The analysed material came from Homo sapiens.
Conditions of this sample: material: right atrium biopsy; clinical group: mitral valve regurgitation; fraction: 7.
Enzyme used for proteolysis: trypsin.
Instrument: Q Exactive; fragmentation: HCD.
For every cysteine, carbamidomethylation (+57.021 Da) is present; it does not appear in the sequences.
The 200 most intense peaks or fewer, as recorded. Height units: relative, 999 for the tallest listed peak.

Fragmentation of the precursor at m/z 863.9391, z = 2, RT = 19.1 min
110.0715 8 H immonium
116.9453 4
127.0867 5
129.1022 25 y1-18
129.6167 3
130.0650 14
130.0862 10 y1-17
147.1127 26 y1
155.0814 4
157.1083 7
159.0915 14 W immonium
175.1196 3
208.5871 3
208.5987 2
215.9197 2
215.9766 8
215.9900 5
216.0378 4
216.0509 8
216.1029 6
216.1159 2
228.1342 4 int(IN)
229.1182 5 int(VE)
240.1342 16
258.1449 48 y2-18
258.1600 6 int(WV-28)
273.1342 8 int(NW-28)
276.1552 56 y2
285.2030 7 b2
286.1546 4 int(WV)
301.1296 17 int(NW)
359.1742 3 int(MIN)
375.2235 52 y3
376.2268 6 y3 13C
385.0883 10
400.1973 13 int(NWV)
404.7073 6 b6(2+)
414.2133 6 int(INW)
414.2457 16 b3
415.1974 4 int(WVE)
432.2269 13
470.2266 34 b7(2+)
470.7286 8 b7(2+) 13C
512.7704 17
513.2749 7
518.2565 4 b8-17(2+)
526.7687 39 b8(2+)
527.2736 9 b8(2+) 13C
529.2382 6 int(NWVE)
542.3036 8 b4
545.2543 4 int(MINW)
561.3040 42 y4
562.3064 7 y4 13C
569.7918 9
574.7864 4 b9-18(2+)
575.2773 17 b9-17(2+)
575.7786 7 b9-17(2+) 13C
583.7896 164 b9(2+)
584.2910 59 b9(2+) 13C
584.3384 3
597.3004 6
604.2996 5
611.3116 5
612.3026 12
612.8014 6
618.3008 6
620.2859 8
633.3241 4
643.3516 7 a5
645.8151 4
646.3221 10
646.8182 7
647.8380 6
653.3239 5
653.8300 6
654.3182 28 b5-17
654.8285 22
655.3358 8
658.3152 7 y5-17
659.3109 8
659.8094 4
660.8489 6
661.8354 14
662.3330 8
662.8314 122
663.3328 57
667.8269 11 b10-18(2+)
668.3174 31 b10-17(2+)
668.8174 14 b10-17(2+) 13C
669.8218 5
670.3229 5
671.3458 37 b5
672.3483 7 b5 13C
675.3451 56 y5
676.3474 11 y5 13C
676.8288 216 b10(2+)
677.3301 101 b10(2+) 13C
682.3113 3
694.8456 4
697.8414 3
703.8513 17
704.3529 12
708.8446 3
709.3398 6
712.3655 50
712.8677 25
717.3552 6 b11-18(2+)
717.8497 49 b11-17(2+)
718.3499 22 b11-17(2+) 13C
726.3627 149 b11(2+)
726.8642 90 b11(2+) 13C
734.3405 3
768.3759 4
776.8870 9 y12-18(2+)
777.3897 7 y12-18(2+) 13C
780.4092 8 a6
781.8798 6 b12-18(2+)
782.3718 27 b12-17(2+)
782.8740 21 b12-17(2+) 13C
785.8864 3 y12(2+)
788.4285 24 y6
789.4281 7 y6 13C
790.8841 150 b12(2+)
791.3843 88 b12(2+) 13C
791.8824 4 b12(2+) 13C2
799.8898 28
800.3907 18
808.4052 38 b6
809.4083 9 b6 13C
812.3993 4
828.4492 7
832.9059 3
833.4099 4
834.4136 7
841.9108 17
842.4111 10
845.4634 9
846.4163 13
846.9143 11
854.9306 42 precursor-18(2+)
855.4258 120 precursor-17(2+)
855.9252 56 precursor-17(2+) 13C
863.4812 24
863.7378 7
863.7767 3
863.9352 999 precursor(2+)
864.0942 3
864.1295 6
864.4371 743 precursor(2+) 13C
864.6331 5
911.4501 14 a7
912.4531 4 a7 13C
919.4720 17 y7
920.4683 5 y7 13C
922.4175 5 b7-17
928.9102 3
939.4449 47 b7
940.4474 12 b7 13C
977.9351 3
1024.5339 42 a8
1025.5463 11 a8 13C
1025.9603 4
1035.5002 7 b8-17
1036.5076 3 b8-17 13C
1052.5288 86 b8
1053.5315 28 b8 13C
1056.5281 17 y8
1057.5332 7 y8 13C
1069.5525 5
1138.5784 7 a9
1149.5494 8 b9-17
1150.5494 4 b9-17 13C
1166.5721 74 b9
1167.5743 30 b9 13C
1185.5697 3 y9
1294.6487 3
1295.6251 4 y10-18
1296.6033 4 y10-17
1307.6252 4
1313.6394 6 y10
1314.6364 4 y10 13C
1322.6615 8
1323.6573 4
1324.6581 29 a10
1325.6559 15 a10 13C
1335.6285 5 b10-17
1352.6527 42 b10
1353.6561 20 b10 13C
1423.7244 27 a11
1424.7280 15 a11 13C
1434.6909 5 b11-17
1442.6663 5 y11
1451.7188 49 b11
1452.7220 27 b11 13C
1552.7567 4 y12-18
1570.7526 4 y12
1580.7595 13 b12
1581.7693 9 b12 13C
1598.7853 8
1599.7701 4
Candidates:
  RKEQEHMINWVEK, probability 0.98
Molecular formula: C75H119N23O22S
Calculated monoisotopic mass: 1725.8621 Da
Error: +0.9 ppm
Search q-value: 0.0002